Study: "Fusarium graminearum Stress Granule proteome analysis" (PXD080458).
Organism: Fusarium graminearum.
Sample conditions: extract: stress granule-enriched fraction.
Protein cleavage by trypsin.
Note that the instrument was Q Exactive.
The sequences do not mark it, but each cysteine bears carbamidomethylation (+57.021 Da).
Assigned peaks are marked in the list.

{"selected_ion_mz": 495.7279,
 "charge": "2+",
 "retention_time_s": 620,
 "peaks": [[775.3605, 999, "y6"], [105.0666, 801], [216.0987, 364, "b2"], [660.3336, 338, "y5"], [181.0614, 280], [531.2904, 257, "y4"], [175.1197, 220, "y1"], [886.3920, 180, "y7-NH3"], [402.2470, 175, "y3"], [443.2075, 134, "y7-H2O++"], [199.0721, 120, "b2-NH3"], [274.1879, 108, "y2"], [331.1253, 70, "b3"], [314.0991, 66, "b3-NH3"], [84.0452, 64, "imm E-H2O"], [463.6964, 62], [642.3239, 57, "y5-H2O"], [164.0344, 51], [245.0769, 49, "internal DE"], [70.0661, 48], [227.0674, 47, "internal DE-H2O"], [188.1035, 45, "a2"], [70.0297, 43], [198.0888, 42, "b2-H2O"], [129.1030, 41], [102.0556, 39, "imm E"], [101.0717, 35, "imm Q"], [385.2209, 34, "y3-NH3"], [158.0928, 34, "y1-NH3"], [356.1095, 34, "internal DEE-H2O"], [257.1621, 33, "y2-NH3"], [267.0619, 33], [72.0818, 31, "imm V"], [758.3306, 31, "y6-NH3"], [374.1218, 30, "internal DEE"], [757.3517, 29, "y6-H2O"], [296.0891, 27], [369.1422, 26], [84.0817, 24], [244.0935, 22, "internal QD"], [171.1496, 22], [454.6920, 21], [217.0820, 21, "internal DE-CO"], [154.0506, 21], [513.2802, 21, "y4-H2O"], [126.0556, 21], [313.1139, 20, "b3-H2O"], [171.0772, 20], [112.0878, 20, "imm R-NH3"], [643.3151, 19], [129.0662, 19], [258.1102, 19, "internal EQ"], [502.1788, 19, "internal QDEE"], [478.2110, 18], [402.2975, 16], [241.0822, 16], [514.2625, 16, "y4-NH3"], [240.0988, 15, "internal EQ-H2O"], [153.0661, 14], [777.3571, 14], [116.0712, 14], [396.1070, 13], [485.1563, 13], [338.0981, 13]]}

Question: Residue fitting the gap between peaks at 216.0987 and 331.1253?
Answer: The step is 115.0266; aspartate (D) has residue mass 115.0269 and matches it.

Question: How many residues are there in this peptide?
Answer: 8 residues long.

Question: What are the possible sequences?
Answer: SQDEEQVR
Posterior probability: 99%
Alternative assignments: none